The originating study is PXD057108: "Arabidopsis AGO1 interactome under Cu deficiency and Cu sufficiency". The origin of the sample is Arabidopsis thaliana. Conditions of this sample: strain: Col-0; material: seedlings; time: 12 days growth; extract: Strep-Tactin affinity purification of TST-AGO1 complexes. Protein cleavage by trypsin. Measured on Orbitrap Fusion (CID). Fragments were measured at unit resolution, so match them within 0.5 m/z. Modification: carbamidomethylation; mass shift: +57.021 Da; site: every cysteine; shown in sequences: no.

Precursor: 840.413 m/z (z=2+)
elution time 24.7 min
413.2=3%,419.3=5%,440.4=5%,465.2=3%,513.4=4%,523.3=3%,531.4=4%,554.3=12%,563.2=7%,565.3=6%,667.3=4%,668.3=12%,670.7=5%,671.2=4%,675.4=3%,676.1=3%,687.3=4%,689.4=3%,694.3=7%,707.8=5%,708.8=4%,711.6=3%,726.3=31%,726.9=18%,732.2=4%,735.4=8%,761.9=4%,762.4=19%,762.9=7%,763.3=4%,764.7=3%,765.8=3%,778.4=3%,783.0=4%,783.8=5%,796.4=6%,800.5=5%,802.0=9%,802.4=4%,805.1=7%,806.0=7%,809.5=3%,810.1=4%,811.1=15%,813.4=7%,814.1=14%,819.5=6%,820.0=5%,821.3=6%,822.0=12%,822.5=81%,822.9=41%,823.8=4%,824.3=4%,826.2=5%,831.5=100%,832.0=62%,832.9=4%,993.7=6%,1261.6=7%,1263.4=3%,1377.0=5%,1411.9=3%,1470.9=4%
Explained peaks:
531.4 y4+
687.3 y5+ +R
802.4 y6+ +D
523.3 y9++ +VSG
762.4 y13++
419.3 b3+ +RFD
821.3 b7+
513.4 y4-H2O+
831.5 prec-H2O++
ID: RFDSEVSGDREVQR - 0.99
Chemical formula: C68H110N24O26; Theoretical neutral mass: 1678.8023 Da; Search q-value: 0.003